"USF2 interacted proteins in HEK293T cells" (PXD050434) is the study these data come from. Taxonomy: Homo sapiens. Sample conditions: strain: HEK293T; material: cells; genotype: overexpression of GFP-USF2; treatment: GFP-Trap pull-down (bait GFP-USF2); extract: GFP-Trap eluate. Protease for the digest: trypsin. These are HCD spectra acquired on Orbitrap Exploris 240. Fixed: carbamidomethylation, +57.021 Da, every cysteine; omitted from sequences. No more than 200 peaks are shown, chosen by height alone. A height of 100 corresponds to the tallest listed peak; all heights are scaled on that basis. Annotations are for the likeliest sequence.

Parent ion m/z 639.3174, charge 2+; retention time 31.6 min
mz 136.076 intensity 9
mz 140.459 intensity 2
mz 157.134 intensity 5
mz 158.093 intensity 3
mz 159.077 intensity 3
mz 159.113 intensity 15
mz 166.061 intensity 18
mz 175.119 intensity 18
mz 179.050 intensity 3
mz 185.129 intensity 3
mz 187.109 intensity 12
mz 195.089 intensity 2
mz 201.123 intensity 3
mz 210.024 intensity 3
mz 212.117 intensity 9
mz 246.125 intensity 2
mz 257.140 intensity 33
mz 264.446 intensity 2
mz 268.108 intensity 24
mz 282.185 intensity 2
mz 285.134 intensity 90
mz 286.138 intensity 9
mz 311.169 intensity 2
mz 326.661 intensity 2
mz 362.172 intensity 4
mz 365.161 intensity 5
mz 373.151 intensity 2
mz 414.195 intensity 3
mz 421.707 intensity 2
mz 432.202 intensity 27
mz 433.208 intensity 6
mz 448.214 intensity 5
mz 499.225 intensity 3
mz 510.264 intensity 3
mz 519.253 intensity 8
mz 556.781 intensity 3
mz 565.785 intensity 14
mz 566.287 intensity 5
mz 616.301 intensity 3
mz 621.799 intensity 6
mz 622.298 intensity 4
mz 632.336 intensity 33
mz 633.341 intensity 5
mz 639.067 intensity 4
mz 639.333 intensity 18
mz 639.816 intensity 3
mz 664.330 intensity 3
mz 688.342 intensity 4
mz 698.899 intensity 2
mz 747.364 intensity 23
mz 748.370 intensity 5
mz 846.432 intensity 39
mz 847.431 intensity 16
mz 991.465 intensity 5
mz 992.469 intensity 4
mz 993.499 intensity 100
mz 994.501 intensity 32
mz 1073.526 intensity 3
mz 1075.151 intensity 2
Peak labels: 175.119 (y1 +R); 448.214 (y4 +GSE); 519.253 (y5 +A); 632.336 (y6 +L); 747.364 (y7 +D); 846.432 (y8 +V); 993.499 (y9 +F); 565.785 (y10++ +H); 285.134 (b2 +FH); 432.202 (b3 +F); 158.093 (y1-NH3); 556.781 (y10-H2O++); 414.195 (b3-H2O); 257.140 (a2); 157.134 (int(LA-CO)); 185.129 (int(LA)); 362.172 (int(FVD)); 286.138 (b2 M+1); 433.208 (b3 M+1); 566.287 (y10++ M+1); 633.341 (y6 M+1); 748.370 (y7 M+1); 847.431 (y8 M+1); 994.501 (y9 M+1)
Peptide call: FHFVDLAGSER [very high, 99%]
Modified residues: none
Elemental formula: C58H84N16O17
Theoretical neutral mass: 1276.6200 Da
Error: +0.2 ppm
Share of listed intensity explained: 72%
Measured neutral mass: 1276.620 Da
Stretches of unproven order: G8-E10